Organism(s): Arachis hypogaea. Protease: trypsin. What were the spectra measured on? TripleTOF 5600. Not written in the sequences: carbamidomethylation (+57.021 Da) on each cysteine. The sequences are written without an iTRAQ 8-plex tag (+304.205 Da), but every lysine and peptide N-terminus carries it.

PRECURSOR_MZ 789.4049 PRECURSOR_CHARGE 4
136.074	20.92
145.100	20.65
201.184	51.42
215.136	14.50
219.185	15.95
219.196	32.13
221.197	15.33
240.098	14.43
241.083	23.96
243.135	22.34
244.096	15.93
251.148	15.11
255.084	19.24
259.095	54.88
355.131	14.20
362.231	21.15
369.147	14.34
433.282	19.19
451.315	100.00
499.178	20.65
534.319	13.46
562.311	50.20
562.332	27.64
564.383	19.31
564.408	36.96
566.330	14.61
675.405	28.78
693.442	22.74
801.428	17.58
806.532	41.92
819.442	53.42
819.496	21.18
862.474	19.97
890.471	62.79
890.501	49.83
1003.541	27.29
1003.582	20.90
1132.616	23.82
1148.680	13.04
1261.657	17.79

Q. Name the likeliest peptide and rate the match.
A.
1. GAELSGAIEEEEQDMIENVLEIK (prob. 0.99)

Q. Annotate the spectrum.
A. 241.08 (int. EE-H2O) | 243.14 (int. EL) | 259.10 (int. EE) | 362.23 (b_1) | 451.32 (y_1) | 534.32 (a_3) | 562.31 (b_3) | 564.41 (y_2) | 566.33 (y_7-NH3++) | 675.41 (b_4) | 693.44 (y_3) | 801.43 (b_6-H2O) | 806.53 (y_4) | 819.44 (b_6) | 890.50 (b_7) | 1003.58 (b_8) | 1132.62 (b_9) | 1148.68 (y_7) | 1261.66 (b_10)

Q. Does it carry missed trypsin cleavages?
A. None were missed.

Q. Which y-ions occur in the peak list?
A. y1, y2, y3, y4 and y7.